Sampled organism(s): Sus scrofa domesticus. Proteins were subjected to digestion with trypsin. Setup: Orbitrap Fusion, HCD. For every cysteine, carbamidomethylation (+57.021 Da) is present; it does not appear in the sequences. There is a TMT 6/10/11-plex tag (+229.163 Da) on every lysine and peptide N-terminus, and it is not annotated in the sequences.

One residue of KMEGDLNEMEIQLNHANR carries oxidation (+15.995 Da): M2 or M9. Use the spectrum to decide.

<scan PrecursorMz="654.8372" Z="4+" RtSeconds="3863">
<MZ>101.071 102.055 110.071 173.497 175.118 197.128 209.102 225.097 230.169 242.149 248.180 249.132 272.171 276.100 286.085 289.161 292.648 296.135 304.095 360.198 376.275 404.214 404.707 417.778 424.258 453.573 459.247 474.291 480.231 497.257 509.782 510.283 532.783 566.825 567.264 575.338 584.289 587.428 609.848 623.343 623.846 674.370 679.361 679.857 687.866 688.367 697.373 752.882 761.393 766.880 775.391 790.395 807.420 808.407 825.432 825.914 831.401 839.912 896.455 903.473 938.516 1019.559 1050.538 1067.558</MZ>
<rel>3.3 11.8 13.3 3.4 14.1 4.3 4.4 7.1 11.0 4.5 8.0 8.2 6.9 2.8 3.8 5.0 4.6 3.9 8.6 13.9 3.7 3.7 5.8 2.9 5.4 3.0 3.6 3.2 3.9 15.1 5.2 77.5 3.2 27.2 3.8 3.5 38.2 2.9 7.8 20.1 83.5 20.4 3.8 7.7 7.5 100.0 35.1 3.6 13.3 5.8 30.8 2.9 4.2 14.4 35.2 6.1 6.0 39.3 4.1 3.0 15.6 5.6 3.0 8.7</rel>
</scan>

site: M9 | peptide: KMEGDLNEM[+15.9949]EIQLNHANR. Localization to M9 is in line with b5++ at 510.283, b7++ at 623.846 and b8++ at 688.367; localization to M2 is not.

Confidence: secure, 99%
Peak labels: y1 (175.12) | y2 (289.16) | y3 (360.20) | y4 (497.26) | y4++ (249.13) | b1 (587.43) | b3++ (424.26) | b5 (1019.56) | b5++ (510.28) | b6++ (566.83) | b7++ (623.85) | b8++ (688.37) | y4-NH3 (480.23) | b8-H2O++ (679.36) | b8-NH3++ (679.86) | b9-H2O++ (752.88) | int HA (209.10) | int IQ (242.15) | Q immonium (101.07) | E immonium (102.06) | H immonium (110.07) | tag ion (230.17)